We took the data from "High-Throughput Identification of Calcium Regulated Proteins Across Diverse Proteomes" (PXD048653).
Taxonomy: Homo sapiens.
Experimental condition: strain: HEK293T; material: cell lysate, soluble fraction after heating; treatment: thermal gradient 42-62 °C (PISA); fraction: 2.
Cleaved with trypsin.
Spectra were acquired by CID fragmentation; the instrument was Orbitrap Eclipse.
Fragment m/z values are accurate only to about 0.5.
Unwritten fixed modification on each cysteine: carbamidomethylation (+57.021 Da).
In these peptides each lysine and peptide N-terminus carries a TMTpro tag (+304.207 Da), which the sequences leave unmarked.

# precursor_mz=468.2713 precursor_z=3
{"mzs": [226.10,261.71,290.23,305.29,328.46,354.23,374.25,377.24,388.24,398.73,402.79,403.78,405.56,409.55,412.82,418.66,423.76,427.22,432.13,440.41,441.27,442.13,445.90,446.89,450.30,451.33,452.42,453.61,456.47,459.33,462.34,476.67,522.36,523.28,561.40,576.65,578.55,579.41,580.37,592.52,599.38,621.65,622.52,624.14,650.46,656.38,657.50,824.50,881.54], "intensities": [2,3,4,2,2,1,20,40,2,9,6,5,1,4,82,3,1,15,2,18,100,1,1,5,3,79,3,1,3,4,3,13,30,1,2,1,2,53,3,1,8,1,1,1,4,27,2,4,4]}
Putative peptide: YMGPAGAK
Chance of being right: 99%
Lower-ranked matches: none
Modifications: only the fixed ones
Elemental formula: C51[13C]14H105N11[15N]4O16S
Mass error: -1.1 ppm
Bonds covered: 6 of 7
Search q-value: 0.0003
Protein match: DNA mismatch repair protein Msh2 (MSH2, P43246)
Neutral mass: 1401.792 Da
Identified fragments:
261.71	y2^2
290.23	y3^2
374.25	y5^2
377.24	b4^2
402.79	y6^2
412.82	b5^2
440.41	a1
441.27	b6^2
451.33	y1
452.42	y1 M+1
462.34	precursor-H2O^3
476.67	b7^2
522.36	y2
523.28	y2 M+1
579.41	y3
580.37	y3 M+1
599.38	b2
650.46	y4
656.38	b3
657.50	b3 M+1
824.50	b5
881.54	b6